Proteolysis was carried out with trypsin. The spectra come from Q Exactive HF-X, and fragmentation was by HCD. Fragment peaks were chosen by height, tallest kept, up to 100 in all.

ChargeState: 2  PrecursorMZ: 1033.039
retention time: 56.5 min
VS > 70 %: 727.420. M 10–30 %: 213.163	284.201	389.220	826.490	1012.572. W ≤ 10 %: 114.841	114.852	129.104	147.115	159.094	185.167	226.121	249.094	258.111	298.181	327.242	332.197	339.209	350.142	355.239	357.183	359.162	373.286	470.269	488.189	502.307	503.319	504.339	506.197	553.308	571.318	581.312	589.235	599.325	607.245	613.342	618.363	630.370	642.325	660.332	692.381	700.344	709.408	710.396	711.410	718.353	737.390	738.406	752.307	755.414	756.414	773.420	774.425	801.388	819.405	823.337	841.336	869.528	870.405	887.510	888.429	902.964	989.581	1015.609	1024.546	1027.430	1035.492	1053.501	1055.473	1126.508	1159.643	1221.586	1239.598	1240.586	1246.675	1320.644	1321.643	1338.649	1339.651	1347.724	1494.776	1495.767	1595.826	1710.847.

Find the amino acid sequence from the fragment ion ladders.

At charge 2+, a precursor m/z of 1033.039 gives a neutral mass of 2064.063 Da.

For the y series, read from the C-terminus and start from water plus a proton (19.018):
y1 147.115: +128.097 = K
y3 332.197: +185.082 = a gap that could be A + N, or G + Q
y4 389.220: +57.023 = G
y5 502.307: +113.087 = L/I
y6 630.370: +128.063 = Q
y7 727.420: +97.050 = P
y8 826.490: +99.070 = V
y9 1012.572: +186.082 = W
y10 1159.643: +147.071 = F
y11 1246.675: +87.032 = S
y12 1347.724: +101.049 = T
y? 1710.847: +363.123 = a gap that this step does not resolve
MH+ exceeds the last y ion by 354.22, corresponding to a gap that this step does not resolve

Stepping through the b ions from the N-terminus, beginning from a proton (1.007):
b2 213.163: +212.156 = a gap that could be L/I + V
b3 284.201: +71.038 = A
b4 355.239: +71.038 = A
b5 470.269: +115.030 = D
b6 571.318: +101.049 = T
b7 718.353: +147.035 = M(+15.99)
b8 819.405: +101.052 = T
b10 1053.501: +234.096 = a gap that could be A + Y, or F + S, or H + P
b11 1239.598: +186.097 = W
b12 1338.649: +99.051 = V

Together the steps give (212.156 Da)AADTM(ox)TSFWVPQLG(185.082 Da)K, with each open stretch written as its mass. Mass does not tell L from I, so L stands for either.

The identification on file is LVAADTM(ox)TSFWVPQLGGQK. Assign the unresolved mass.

LV accounts for the 212.156 gap (calc. 212.152).
GQ accounts for the 185.082 gap (calc. 185.080).
Total: 2064.035 Da calculated, 2064.063 Da from the precursor.

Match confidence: confident, 99%
Annotated peaks:
129.104: y(1)-H2O
147.115: y(1)
159.094: immonium W
185.167: a(2)
213.163: b(2)
226.121: int PQ
249.094: int TM(ox)
258.111: int AAD
284.201: b(3)
327.242: a(4)
332.197: y(3)
339.209: int PQL
350.142: int TM(ox)T
355.239: b(4)
357.183: int VAAD
359.162: int AADT
389.220: y(4)
470.269: b(5)
502.307: y(5)
553.308: b(6)-H2O
571.318: b(6)
581.312: int PQLGGQ
613.342: y(6)-NH3
630.370: y(6)
700.344: b(7)-H2O
710.396: y(7)-NH3
718.353: b(7)
727.420: y(7)
801.388: b(8)-H2O
819.405: b(8)
826.490: y(8)
888.429: b(9)-H2O
1012.572: y(9)
1035.492: b(10)-H2O
1053.501: b(10)
1159.643: y(10)
1221.586: b(11)-H2O
1239.598: b(11)
1246.675: y(11)
1320.644: b(12)-H2O
1321.643: b(12)-H2O M+1
1338.649: b(12)
1339.651: b(12) M+1
1347.724: y(12)
1710.847: y(15)